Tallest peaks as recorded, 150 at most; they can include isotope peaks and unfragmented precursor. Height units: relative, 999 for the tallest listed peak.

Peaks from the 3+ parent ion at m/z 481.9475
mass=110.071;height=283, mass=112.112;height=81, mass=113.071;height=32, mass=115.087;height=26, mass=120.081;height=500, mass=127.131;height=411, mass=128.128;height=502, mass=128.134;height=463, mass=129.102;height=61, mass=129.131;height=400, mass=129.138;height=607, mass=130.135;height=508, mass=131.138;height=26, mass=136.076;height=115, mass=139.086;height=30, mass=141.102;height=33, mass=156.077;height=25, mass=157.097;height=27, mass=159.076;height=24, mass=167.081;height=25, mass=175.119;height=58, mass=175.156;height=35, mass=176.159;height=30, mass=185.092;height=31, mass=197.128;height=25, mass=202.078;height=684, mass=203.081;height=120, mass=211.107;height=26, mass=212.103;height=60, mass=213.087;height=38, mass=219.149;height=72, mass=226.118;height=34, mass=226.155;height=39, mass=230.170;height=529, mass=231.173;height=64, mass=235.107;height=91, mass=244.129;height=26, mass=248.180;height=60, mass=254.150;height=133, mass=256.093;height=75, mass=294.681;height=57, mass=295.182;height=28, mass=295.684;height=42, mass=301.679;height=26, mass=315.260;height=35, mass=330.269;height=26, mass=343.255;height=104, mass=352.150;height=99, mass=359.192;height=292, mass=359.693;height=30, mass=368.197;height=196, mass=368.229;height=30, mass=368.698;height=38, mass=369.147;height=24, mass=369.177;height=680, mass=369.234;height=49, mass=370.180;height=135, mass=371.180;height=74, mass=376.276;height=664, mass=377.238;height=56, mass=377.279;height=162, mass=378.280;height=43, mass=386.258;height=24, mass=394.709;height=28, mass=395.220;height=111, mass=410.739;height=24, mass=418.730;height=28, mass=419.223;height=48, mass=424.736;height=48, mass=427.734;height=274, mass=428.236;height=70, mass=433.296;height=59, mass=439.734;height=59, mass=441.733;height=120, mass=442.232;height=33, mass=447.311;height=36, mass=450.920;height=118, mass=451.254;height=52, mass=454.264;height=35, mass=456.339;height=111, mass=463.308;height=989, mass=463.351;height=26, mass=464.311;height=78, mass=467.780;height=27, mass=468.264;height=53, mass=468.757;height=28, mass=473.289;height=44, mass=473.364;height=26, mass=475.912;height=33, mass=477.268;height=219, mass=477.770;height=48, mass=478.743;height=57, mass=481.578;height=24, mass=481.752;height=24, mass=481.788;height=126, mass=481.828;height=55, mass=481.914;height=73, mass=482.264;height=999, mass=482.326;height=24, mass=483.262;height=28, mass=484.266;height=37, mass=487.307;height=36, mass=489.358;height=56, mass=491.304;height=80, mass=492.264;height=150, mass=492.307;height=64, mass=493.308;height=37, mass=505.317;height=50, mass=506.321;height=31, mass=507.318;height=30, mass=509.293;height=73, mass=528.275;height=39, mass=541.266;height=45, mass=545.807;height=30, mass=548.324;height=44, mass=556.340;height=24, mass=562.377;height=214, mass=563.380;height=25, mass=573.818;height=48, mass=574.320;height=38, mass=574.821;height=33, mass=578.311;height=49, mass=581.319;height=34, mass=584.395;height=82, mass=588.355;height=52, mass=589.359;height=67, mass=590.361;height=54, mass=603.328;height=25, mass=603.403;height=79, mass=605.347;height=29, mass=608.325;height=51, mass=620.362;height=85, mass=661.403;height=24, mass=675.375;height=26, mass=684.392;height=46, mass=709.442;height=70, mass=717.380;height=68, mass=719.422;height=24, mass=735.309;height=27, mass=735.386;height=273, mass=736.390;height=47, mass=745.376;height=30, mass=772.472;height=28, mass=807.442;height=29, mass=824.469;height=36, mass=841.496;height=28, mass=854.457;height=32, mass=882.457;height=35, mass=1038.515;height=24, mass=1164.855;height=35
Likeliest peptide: FDK[TMT6plex]DFVSK[TMT6plex] (prob. 0.95)
Molecular formula: C62[13C]8H108N12[15N]2O18 | Calculated monoisotopic mass: 1442.8175 Da | Error: +2.2 ppm | Matched intensity: 48% | Observed mass: 1442.821 Da | Order not fixed by the main ion series: F1-K3
Explained peaks:
120.081 immonium F
127.131 tag reporter
128.128 tag reporter
128.134 tag reporter
129.131 tag reporter
129.138 tag reporter
130.135 tag reporter
131.138 tag reporter
230.170 tag ion
231.173 tag ion iso1
235.107 a2
301.679 b3-H2O 2+
359.192 b4-H2O 2+
359.693 b4-H2O 2+ iso1
368.197 b4 2+
368.698 b4 2+ iso1
376.276 y1
377.279 y1 iso1
378.280 y1 iso2
441.733 b5 2+
442.232 b5 2+ iso1
463.308 y2
464.311 y2 iso1
562.377 y3
563.380 y3 iso1
603.328 b3-NH3
620.362 b3
709.442 y4
717.380 b4-H2O
735.386 b4
736.390 b4 iso1
807.442 y5-NH3
824.469 y5
854.457 a5
882.457 b5

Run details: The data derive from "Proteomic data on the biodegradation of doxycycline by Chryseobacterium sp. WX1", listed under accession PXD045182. The origin of the sample is Chryseobacterium sp. P567. Sample details: strain: WX1; material: cells; time: 24 h; medium: doxycycline degradation medium. Enzymatic digestion was performed using trypsin. The measurements used Orbitrap Exploris 480 as the mass spectrometer and HCD for fragmentation.